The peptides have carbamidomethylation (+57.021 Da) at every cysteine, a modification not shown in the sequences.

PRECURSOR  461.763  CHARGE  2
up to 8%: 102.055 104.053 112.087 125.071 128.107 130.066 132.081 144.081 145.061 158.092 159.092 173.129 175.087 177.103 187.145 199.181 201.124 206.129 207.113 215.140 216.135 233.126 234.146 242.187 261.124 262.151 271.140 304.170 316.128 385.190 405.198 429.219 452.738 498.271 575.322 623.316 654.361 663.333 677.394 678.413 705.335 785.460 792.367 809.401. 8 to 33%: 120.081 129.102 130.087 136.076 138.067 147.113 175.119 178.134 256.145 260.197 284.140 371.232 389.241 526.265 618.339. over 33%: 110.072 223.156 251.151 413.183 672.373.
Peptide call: HIPWELK (99%)
Intensity explained: 71%; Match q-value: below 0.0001; Observed mass: 921.511 Da; Order not fixed by the main ion series: none
Peaks accounted for:
102.055: immonium E
110.072: immonium H
129.102: y(1)-H2O
130.087: y(1)-NH3
147.113: y(1)
159.092: immonium W
223.156: a(2)
242.187: y(2)-H2O
251.151: b(2)
256.145: int(PW-CO)
260.197: y(2)
284.140: int(PW)
316.128: int(WE)
371.232: y(3)-H2O
389.241: y(3)
413.183: int(PWE)
526.265: int(IPWE)
575.322: y(4)
654.361: y(5)-H2O
663.333: b(5)
672.373: y(5)
785.460: y(6)

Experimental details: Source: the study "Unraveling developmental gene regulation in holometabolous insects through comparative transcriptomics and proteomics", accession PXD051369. Source organism: Bombyx mori. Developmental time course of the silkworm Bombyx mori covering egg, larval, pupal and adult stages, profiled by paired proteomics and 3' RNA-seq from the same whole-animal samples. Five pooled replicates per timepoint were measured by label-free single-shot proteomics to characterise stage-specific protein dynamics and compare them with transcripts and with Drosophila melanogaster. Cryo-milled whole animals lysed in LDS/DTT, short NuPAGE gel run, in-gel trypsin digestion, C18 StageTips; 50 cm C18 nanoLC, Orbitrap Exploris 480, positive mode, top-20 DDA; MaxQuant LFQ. Conditions of this sample: material: whole animal; time: pupa, day 3 post-pupation; stage: pupa. The enzyme used for digestion was trypsin. Mass spectrometer: Orbitrap Exploris 480. Fragmentation method: HCD.